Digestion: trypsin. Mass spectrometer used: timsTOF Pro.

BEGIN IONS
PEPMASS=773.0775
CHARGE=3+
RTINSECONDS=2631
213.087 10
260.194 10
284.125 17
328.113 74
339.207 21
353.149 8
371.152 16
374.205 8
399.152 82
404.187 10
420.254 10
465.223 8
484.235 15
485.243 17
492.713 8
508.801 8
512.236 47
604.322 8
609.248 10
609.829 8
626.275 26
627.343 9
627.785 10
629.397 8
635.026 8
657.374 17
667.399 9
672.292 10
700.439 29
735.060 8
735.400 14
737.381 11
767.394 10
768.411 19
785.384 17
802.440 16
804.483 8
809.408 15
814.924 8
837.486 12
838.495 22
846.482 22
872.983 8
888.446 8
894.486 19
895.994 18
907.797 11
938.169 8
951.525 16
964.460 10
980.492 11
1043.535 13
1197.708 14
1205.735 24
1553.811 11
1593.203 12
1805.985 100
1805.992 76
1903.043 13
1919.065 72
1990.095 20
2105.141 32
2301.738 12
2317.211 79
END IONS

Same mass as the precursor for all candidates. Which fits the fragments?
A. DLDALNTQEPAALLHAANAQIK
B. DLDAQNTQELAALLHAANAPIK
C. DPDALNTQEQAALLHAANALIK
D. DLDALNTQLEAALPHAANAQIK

C, peptide DPDALNTQEQAALLHAANALIK. For the b and y ions, the match counts are 2 for A, 3 for B, 17 for C and 2 for D.

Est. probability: 99%
Fragment annotation:
mz,ion
260.194,y2
629.397,y6
700.439,y7
837.486,y8
1205.735,y12
667.399,y13++
846.482,y16++
1805.985,y17
1919.065,y18
1990.095,y19
2105.141,y20
213.087,b2
328.113,b3
399.152,b4
512.236,b5
626.275,b6
809.408,b15++
894.486,y17-H2O++
951.525,y18-NH3++
609.248,b6-NH3
964.460,b19-NH3++
767.394,p-NH3+++
2317.211,p
284.125,int PDA